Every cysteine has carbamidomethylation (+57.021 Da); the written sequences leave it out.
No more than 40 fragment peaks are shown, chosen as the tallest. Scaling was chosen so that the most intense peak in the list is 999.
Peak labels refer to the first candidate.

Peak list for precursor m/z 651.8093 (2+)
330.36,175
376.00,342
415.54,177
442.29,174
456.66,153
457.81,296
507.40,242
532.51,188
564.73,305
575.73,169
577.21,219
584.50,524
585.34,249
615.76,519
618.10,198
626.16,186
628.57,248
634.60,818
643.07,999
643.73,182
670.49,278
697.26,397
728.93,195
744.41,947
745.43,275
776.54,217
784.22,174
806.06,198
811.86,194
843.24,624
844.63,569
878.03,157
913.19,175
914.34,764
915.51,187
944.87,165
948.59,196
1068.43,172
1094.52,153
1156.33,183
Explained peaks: 442.29 -> b5-H2O, 507.40 -> y10++, 564.73 -> y11++, 584.50 -> y6, 585.34 -> y6 M+1, 643.07 -> precursor-H2O++, 744.41 -> y7, 745.43 -> y7 M+1, 776.54 -> b8, 843.24 -> y8, 914.34 -> y9, 915.51 -> y9 M+1
Best candidate: SSDVAVCGHTAAK
Confidence: 0.99
Modifications: only the fixed ones | Calculated mass: 1301.6034 Da | Mass error: +0.5 ppm | Backbone bonds with an ion: 7 of 12 | Protein's organism: Acetobacterium wieringae | Order not fixed by the main ion series: H9-K13

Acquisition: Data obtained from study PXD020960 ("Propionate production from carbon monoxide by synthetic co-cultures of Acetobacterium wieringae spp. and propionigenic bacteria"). The study covers Acetobacterium wieringae and Anaerotignum neopropionicum DSM 3847. Experimental condition: strain: Acetobacterium wieringae strain JM + Anaerotignum neopropionicum DSM 3847; material: cell pellet; treatment: carbon monoxide with 20 mM acetate; medium: basal medium with 1 mM formate, 0.1 g/L yeast extract, 20 mM acetate, CO/N2/CO2 (50:30:20) headspace; time: day 15; extract: SDS lysate, in-gel trypsin digest; fraction: gel slice 1. Proteolytic enzyme: trypsin. Acquisition details: instrument LTQ Orbitrap, fragmentation CID. Fragments were measured at unit resolution, so match them within 0.5 m/z.